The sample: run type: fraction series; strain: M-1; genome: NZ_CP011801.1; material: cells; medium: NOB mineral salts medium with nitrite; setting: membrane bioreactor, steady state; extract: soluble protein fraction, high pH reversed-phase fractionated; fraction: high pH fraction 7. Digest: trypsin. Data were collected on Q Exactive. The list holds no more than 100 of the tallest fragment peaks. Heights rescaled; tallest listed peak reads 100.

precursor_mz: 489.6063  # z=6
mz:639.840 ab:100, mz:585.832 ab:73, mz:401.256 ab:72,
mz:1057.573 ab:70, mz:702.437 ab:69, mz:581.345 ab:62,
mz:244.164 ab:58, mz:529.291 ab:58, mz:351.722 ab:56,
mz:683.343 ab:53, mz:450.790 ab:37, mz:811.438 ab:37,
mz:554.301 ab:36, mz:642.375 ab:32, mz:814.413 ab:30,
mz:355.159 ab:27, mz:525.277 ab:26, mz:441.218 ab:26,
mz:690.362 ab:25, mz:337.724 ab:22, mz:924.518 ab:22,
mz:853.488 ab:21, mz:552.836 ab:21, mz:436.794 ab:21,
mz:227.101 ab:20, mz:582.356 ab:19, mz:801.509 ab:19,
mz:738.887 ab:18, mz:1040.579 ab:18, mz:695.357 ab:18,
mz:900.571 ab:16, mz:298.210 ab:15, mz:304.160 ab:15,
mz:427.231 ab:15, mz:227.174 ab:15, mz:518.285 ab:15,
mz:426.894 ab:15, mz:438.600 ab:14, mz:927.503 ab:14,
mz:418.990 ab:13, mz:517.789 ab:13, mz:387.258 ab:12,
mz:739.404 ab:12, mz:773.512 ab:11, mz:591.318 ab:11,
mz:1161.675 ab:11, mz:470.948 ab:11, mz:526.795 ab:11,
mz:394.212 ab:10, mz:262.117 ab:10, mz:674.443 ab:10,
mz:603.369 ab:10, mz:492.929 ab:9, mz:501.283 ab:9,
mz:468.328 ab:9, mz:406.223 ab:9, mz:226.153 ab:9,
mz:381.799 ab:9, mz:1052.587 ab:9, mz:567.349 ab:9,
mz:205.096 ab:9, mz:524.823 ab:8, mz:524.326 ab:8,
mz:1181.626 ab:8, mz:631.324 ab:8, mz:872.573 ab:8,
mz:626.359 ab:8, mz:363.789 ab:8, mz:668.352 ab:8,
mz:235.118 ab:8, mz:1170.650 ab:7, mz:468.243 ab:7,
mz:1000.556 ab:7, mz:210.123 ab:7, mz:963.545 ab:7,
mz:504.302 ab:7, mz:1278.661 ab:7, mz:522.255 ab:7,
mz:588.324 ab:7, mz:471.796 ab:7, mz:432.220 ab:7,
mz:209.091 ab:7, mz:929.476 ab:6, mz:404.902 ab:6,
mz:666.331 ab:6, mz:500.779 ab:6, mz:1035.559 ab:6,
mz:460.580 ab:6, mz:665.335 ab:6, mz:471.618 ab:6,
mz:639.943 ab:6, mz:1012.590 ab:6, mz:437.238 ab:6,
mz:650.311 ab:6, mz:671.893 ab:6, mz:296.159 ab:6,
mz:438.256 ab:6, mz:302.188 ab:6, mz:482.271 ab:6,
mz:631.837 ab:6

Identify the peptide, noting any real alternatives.
VVLRPHVVFGGPTPPTPEQLKELHER (prob. 99%)

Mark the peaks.
205.10 = internal FG, 209.09 = internal PE-H2O, 226.15 = b4-NH3++, 227.10 = internal PE, 235.12 = internal PH, 262.12 = internal FGG, 296.16 = internal PTP, 304.16 = y2, 351.72 = b6++, 355.16 = internal PEQ, 401.26 = b7++, 406.22 = y6++, 426.89 = y10+++, 427.23 = y10+++ isotope, 441.22 = y3, 450.79 = b8++, 460.58 = y11+++, 468.24 = internal PEQL, 468.33 = b4, 492.93 = y12+++, 504.30 = internal LRPH, 517.79 = y8-H2O++, 518.29 = y8-NH3++, 522.26 = internal PPTPE, 524.33 = b9++, 524.82 = b9++ isotope, 525.28 = y13+++, 526.80 = y8++, 552.84 = b10++, 554.30 = y4, 581.35 = b11++, 591.32 = y9++, 631.32 = y10-NH3++, 639.84 = y10++, 650.31 = internal PPTPEQ, 665.34 = y5-H2O, 671.89 = b13-NH3++, 674.44 = a6, 683.34 = y5, 690.36 = y11++, 702.44 = b6, 738.89 = y12++, 773.51 = a7, 801.51 = b7, 811.44 = y6, 872.57 = a8, 900.57 = b8, 924.52 = y7, 1035.56 = y8-NH3, 1052.59 = y8, 1161.68 = b11, 1181.63 = y9, 1278.66 = y10
Apparently also in the isolation window: AIIIGFNIRPEPK, 3+, precursor 489.96. Ions: 244.16 = y2, 298.21 = b3, 626.36 = y5, 853.49 = y7, 1000.56 = y8, 1057.57 = y9, 1170.65 = y10